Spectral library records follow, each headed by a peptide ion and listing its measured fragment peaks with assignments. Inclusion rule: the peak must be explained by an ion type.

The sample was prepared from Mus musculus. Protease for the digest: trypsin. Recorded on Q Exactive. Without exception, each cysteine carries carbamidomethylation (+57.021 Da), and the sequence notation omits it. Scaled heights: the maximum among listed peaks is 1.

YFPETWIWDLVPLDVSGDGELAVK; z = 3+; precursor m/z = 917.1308
mass=211.145;height=0.108 int PL
mass=227.101;height=0.044 int PE
mass=283.144;height=0.187 a2
mass=288.136;height=0.045 int TW
mass=302.112;height=0.135 int WD
mass=310.139;height=0.071 int PET-H2O
mass=311.137;height=0.132 b2
mass=317.217;height=0.117 y3
mass=326.170;height=0.834 int PLD
mass=328.152;height=0.184 int PET
mass=415.200;height=0.155 int IWD
mass=425.242;height=0.135 int DLVP
mass=430.303;height=0.188 y4
mass=512.276;height=0.044 int PLDVS
mass=514.229;height=0.069 int PETW
mass=616.369;height=0.330 y6
mass=650.346;height=0.282 y13++
mass=788.413;height=0.365 y8
mass=824.373;height=0.139 b6
mass=875.448;height=0.716 y9
mass=919.420;height=0.059 b7-H2O
mass=937.454;height=0.168 b7
mass=974.518;height=0.215 y10
mass=1089.557;height=0.624 y11
mass=1202.629;height=0.216 y12
mass=1299.699;height=1.000 y13
mass=1398.766;height=0.053 y14
mass=1450.687;height=0.051 b11
Match confidence: 99%